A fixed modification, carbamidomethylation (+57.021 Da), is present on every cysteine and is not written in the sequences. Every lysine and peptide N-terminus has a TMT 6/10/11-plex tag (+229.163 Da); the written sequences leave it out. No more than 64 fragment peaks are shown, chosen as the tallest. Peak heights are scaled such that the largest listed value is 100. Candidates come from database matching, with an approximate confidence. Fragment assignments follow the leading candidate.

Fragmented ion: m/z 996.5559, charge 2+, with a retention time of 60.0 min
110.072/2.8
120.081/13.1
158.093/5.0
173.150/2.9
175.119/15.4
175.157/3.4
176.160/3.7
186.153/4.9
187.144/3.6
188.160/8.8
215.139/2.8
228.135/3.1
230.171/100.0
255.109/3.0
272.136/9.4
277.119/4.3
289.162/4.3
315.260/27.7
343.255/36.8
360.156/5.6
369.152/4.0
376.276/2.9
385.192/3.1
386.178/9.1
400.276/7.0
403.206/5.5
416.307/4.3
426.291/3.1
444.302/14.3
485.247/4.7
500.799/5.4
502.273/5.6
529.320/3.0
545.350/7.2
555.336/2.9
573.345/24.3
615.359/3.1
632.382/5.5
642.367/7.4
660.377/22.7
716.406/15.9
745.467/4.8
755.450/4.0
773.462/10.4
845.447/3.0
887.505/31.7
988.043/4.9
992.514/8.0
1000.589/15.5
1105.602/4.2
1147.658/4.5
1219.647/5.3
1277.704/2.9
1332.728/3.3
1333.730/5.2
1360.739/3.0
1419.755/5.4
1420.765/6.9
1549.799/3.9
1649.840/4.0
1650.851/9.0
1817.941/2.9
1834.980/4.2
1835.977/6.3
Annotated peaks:
mz,ion
175.119,y1
289.162,y2
403.206,y3
502.273,y4
615.359,y5
716.406,y6
845.447,y7
992.514,y8
1105.602,y9
1219.647,y10
1332.728,y11
1419.755,y12
1649.840,y14
343.255,b1
444.302,b2
573.345,b3
660.377,b4
773.462,b5
887.505,b6
1000.589,b7
1147.658,b8
158.093,y1-NH3
272.136,y2-NH3
385.192,y3-H2O
386.178,y3-NH3
485.247,y4-NH3
426.291,b2-H2O
555.336,b3-H2O
642.367,b4-H2O
755.450,b5-H2O
315.260,a1
416.307,a2
545.350,a3
632.382,a4
745.467,a5
988.043,parent-NH3(2+)
187.144,int. TI-CO
215.139,int. TI
228.135,int. LN
277.119,int. FE
120.081,imm F
230.171,cleaved tag
1333.730,y11 M+1
1420.765,y12 M+1
Call: LTESLNIFETIVNNR
Confidence in the match: 0.99
PTMs: only the fixed ones
Chemical formula: C85[13C]4H147N22[15N]O28
Monoisotopic mass: 1991.0890 Da
Mass error: +4.1 ppm
Bonds covered: 14 of 14
Precursor neutral mass: 1991.097 Da

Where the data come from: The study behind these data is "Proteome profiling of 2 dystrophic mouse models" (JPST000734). The sample analysed here came from Mus musculus. Conditions of this sample: strain: C57BL/6 background; material: tibialis anterior muscle; health: mixed: healthy and Duchenne muscular dystrophy models; multiplexed genotypes: wild type, mdx, mdx52 (3 mice each); fraction: IEF fraction 49. Digestion protease: trypsin. The instrument was Q Exactive, and the fragmentation method was HCD.